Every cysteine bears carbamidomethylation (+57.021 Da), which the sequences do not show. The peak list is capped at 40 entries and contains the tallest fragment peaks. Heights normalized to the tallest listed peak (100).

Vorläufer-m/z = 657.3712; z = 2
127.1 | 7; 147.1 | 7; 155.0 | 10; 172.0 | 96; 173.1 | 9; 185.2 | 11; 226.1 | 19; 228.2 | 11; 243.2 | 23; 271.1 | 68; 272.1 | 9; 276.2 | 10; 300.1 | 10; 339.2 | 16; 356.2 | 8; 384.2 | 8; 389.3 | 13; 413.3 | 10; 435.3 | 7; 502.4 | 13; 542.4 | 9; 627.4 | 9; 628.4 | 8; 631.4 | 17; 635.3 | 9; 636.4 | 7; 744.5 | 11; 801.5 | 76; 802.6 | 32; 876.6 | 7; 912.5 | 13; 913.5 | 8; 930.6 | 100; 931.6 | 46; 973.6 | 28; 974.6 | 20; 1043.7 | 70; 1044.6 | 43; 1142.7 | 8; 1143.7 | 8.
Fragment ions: 147.1: y1, 276.2: y2, 389.3: y3, 502.4: y4, 631.4: y5, 744.5: y6, 801.5: y7, 930.6: y8, 1043.7: y9, 1142.7: y10, 172.0: b2, 271.1: b3, 384.2: b4, 912.5: y8-H2O, 155.0: b2-NH3, 243.2: a3, 356.2: a4, 542.4: a6, 802.6: y7 M+1, 931.6: y8 M+1, 1044.6: y9 M+1
Match: GNVLEGIELLEK
Probability correct: 99%
Other contenders: none
Modifications: none; Formula: C58H100N14O20; Calculated monoisotopic mass: 1312.7238 Da; Matched intensity: 76%; Bonds covered: 10 of 11; Protein: Isoleucine--tRNA ligase (Nmar_1120, A9A4N8); Position in protein: 605-616; Precursor neutral mass: 1312.728 Da

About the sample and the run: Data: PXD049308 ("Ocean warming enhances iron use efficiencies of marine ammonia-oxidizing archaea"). Sample organism: Nitrosopumilus maritimus SCM1. Sample details: strain: SCM1; material: whole cells; medium: trace metal clean medium with 1 mM ammonia. Proteins were subjected to digestion with trypsin. Run on Orbitrap Fusion. Fragment m/z values are accurate only to about 0.5.